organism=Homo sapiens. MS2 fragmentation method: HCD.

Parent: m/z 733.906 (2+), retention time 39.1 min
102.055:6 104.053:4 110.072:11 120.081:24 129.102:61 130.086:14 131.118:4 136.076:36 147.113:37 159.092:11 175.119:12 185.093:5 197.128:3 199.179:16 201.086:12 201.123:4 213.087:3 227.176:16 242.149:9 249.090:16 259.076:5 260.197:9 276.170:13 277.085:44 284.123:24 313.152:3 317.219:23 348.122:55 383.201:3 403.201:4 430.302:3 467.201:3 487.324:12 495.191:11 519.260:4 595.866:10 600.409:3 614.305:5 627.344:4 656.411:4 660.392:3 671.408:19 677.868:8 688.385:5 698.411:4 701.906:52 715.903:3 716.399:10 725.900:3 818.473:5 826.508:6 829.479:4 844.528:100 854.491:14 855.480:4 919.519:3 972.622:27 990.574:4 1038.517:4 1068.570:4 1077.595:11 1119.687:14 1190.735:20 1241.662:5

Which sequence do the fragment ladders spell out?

The precursor ion at m/z 733.906 carries charge 2+, so its neutral mass is 1465.797 Da.

y fragments, read from the C-terminus, starting with one water and one proton (19.018):
y1 147.113: +128.095 = K
y2 260.197: +113.084 = L/I
y3 317.219: +57.022 = G
y4 430.302: +113.083 = L/I
y5 487.324: +57.022 = G
y6 600.409: +113.085 = L/I
y8 844.528: +244.119 = tentatively F + P, or L/I + M, order unknown
y9 972.622: +128.094 = K
y10 1119.687: +147.065 = F
y11 1190.735: +71.048 = A
Step from the last y ion to MH+: 276.07 = tentatively E + M(+15.99), order unknown

b series read N-terminus first; origin at a proton (1.007):
b2 277.085: +276.078 = tentatively E + M(+15.99), order unknown
b3 348.122: +71.037 = A
b4 495.191: +147.069 = F

These singly charged ions give only part of the sequence: [276.078 Da]AFK[244.119 Da]LGLGLK. Any L could be I.

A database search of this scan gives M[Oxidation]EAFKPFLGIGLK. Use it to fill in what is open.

276.078 = M[Oxidation]E (calculated 276.078)
244.119 = PF (calculated 244.121)
Total: 1465.800 Da calculated, 1465.797 Da from the precursor.

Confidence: 0.99
Fragment assignments:
102.055 → immonium E
104.053 → immonium M
120.081 → immonium F
129.102 → y1-H2O
130.086 → y1-NH3
147.113 → y1
201.086 → EA internal
213.087 → b2-CH4SO
249.090 → a2
259.076 → b2-H2O
260.197 → y2
276.170 → FK internal
277.085 → b2
284.123 → b3-CH4SO
317.219 → y3
348.122 → b3
430.302 → y4
487.324 → y5
495.191 → b4
519.260 → b9 2+
595.866 → y11 2+
600.409 → y6
660.392 → y12 2+
701.906 → parent-CH4SO 2+
844.528 → y8
972.622 → y9
1119.687 → y10
1190.735 → y11